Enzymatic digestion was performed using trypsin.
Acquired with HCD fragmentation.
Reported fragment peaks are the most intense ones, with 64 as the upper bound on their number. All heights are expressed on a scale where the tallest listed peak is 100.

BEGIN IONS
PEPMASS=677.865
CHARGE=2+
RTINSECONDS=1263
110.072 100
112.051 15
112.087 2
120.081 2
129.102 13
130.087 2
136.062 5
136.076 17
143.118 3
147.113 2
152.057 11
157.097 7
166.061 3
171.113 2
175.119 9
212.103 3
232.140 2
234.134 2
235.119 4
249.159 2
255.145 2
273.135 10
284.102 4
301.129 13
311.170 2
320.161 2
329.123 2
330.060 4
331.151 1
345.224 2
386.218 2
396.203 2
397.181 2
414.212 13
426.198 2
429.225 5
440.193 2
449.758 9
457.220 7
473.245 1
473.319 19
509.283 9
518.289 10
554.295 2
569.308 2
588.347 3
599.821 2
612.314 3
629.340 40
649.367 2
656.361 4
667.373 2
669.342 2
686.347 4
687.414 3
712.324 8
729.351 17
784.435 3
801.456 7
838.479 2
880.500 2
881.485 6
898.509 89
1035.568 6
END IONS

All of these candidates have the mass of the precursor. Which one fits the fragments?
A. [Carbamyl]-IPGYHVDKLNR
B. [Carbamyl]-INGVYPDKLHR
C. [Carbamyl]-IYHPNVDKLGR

Candidate C, [Carbamyl]-IYHPNVDKLGR.

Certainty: 99%
Fragment annotation: 175.119 is y1+ | 232.140 is y2+ | 345.224 is y3+ | 473.319 is y4+ | 588.347 is y5+ | 687.414 is y6+ | 801.456 is y7+ | 898.509 is y8+ | 449.758 is y8++ | 1035.568 is y9+ | 518.289 is y9++ | 599.821 is y10++ | 157.097 is b1+ | 320.161 is b2+ | 457.220 is b3+ | 784.435 is y7-NH3+ | 880.500 is y8-H2O+ | 881.485 is y8-NH3+ | 509.283 is y9-H2O++ | 129.102 is a1+ | 429.225 is a3+ | 143.118 is int LG-CO | 171.113 is int LG | 212.103 is int PN | 235.119 is int HP | 273.135 is int YH-CO | 301.129 is int YH | 311.170 is int PNV | 426.198 is int PNVD | 554.295 is int PNVDK | 667.373 is int PNVDKL | 110.072 is immonium H | 112.087 is immonium R-NH3 | 136.076 is immonium Y